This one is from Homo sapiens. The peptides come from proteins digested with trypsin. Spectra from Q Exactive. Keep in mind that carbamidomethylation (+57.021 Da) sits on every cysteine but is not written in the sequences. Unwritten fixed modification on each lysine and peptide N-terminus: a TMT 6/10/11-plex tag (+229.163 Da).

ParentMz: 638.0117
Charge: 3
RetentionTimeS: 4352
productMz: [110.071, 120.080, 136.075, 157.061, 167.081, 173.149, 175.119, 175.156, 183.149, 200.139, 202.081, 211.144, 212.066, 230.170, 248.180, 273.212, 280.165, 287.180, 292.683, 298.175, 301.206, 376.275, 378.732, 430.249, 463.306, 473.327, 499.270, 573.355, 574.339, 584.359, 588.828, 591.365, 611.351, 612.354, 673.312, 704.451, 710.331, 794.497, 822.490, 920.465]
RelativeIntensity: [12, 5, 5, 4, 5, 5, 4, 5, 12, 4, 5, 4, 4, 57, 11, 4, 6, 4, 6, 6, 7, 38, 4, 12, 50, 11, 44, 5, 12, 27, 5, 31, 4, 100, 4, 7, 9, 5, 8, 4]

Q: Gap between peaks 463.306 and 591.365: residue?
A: gap=128.059; residue=glutamine (Q); residue mass=128.059

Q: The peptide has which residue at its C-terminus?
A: K, that is, lysine.

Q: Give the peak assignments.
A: 376.275: y1 | 463.306: y2 | 591.365: y3 | 704.451: y4 | 301.206: b1 | 430.249: b2 | 710.331: b4 | 920.465: b6 | 573.355: y3-H2O | 574.339: y3-NH3 | 287.180: y3-H2O^2 | 499.270: b3-H3PO4 | 612.354: b4-H3PO4 | 822.490: b6-H3PO4 | 273.212: a1 | 183.149: int(LP-CO) | 202.081: int(SN) | 211.144: int(LP) | 280.165: int(PLS-H2O) | 298.175: int(PLS) | 230.170: cleaved tag

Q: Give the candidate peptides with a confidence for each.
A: AES[Phospho]LPLSSNLQSK - very high